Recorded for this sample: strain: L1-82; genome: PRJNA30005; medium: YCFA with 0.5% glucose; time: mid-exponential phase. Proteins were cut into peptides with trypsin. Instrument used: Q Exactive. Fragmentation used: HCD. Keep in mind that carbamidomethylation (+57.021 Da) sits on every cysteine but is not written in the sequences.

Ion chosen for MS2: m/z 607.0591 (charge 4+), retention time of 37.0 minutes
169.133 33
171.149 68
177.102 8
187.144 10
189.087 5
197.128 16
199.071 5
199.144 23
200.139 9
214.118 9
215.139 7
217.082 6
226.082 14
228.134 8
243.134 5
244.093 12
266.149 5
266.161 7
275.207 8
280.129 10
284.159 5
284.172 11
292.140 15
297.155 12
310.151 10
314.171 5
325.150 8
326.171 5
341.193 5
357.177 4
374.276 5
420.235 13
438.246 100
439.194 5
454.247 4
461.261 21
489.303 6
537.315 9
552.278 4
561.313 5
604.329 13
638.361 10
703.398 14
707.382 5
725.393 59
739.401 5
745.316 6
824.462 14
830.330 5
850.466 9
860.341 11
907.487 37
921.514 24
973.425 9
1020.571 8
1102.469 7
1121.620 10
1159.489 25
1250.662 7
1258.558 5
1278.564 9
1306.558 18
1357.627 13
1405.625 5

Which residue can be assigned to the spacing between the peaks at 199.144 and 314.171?
The gap equals 115.027 and corresponds to aspartate (D), which has a residue mass of 115.027.

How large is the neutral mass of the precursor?
It is 2424.207 Da, since (m/z − 1.00728) × 4 gives that value.

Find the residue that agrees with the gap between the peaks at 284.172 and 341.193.
They sit 57.021 apart, and that matches glycine (G) (residue mass 57.021).

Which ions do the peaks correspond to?
438.246 → y4
171.149 → a2
725.393 → y7
169.133 → int(PV-CO)
921.514 → y9
199.144 → b2
461.261 → y9 2+
197.128 → int(PV)
292.140 → int(PGH)
824.462 → y8
420.235 → y4-H2O
1357.627 → b12
284.172 → y2
187.144 → int(TL-CO)
638.361 → y6
537.315 → y5
215.139 → int(TL)
266.161 → y2-H2O
217.082 → int(DT)
314.171 → b3
199.071 → int(DT-H2O)
243.134 → int(IE)
341.193 → y3
189.087 → int(ST)
707.382 → y7-H2O
266.149 → int(PVS-H2O)
284.159 → int(PVS)

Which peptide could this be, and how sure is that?
* VVDTLDYHDIEGFPVSTVPGHK (very strong)

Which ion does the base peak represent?
m/z 438.246 = y4; the last 4 residues (PGHK), charge 1+.

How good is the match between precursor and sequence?
Calc. m/z 607.0563, error +4.6 ppm.

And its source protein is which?
Purine nucleoside phosphorylase (ROSINTL182_06062, C7G838), residues 44 to 65 (other genes whose proteins hold it: 1).